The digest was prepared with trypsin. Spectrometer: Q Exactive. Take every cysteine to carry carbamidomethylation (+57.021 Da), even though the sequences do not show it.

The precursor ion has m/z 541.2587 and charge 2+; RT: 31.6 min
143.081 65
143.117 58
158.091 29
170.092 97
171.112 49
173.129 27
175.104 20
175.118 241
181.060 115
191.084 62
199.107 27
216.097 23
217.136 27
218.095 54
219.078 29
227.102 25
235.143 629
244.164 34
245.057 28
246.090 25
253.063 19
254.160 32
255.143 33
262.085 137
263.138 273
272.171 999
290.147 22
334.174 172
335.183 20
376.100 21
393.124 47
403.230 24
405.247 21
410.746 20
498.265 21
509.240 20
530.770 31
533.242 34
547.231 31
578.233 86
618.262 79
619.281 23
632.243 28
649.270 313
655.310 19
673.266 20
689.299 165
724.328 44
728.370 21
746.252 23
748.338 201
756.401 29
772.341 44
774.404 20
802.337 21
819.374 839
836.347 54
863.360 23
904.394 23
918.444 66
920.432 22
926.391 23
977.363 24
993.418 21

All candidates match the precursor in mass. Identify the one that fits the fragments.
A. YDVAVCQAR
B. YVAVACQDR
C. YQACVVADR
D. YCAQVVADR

It is B, YVAVACQDR. How many b and y ions match? 3 for A, 9 for B, 3 for C and 3 for D.

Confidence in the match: 99%
Assignments:
y1 175.118
y2 290.147
y4 578.233
y5 649.270
y6 748.338
y7 819.374
y8 918.444
b2 263.138
b3 334.174
y1-NH3 158.091
y5-NH3 632.243
a2 235.143
internal VA-CO 143.117
internal VA 171.112
Likely interfering peptide: NM[Oxidation]MAACDPR (2+), giving b2 262.085, y2 272.171, b3 393.124, y4 547.231, y5 618.262, y6 689.299